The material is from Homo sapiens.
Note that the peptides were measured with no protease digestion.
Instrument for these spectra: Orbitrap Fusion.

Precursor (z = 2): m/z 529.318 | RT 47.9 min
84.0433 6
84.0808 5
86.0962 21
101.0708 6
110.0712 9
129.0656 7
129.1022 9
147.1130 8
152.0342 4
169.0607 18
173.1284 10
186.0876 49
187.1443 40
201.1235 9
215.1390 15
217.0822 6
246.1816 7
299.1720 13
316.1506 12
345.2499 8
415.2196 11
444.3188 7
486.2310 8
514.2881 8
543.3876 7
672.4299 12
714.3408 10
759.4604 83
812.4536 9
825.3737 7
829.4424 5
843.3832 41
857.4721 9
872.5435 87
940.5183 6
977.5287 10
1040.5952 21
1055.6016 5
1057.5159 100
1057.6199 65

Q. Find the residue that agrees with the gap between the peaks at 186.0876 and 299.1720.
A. The interval measures 113.0844 and matches leucine or isoleucine (L/I), residue mass 113.0841.

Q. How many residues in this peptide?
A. A total of 10 residues.

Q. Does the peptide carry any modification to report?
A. No, there is none to report.

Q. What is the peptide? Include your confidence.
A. GQISEVVVVK
Estimated confidence: 0.99
Runners-up: n/a

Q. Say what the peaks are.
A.
immonium E-H2O	84.0433
immonium K-NH3	84.0808
immonium L/I	86.0962
immonium Q	101.0708
y1-H2O	129.1022
y1	147.1130
b2-NH3	169.0607
internal IS-CO	173.1284
b2	186.0876
internal IS	201.1235
internal SE	217.0822
y2	246.1816
b3	299.1720
internal SEV	316.1506
y3	345.2499
internal SEVV	415.2196
y4	444.3188
y5	543.3876
y6	672.4299
y7	759.4604
b8	812.4536
y8	872.5435
p	1057.6199

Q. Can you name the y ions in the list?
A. y1, y2, y3, y4, y5, y6, y7 and y8.